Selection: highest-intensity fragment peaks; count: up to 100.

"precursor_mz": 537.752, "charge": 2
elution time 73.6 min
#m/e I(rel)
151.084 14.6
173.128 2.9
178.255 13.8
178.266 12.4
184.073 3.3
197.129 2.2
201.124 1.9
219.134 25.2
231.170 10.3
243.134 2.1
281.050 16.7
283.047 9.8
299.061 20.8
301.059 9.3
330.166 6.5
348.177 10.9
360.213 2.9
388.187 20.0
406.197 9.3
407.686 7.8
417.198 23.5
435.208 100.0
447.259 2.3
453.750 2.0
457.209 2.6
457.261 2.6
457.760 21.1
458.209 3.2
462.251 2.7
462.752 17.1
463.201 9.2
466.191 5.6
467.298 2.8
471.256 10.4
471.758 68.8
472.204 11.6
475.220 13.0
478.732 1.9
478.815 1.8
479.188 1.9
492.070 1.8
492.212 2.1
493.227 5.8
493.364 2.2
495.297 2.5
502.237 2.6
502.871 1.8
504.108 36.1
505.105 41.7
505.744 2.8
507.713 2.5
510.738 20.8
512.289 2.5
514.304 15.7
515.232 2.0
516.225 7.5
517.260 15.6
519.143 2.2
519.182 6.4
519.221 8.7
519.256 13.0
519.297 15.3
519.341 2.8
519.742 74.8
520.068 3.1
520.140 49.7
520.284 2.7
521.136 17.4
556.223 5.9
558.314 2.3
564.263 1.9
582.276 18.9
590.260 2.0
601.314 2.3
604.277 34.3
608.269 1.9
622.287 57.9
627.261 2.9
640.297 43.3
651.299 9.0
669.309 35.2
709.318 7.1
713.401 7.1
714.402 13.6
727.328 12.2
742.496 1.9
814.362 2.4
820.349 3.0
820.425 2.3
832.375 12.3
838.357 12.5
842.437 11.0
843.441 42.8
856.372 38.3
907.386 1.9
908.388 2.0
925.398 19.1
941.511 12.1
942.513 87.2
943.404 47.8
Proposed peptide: EIYSFSESL (near certain)
Modified residues: none | Intensity explained: 38% | Cleavages seen: 7 of 8 | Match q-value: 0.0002 | Protein: X-ray repair cross-complementing protein 5 (XRCC5, P13010) | Order not fixed by the main ion series: E1-I2
Fragment annotation: y2-H2O at 201.124 | y2 at 219.134 | b2 at 243.134 | y3-H2O at 330.166 | y3 at 348.177 | b3-H2O at 388.187 | b3 at 406.197 | y4-H2O at 417.198 | y4 at 435.208 | b4-H2O at 475.220 | b4 at 493.227 | y5-H2O at 564.263 | y5 at 582.276 | b5-H2O at 622.287 | b5 at 640.297 | y6-H2O at 651.299 | y6 at 669.309 | b6-H2O at 709.318 | b6 at 727.328 | y7-H2O at 814.362 | y7 at 832.375 | b7-H2O at 838.357 | b7 at 856.372 | b8-H2O at 925.398 | b8 at 943.404
Apparently also in the isolation window: FTTHILEVI, 2+, precursor 536.81. Ions: y2 at 231.170 | y3 at 360.213 | b6 at 713.401 | b7 at 842.437 | b8 at 941.511

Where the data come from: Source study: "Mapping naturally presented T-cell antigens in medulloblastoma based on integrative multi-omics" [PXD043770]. The specimen is from Homo sapiens. The sample: material: brain tumor tissue; clinical group: medulloblastoma; extract: HLA class I immunoprecipitation (W6/32). No protease was added before measurement. MS/MS on Orbitrap Fusion Lumos, fragmentation by CID.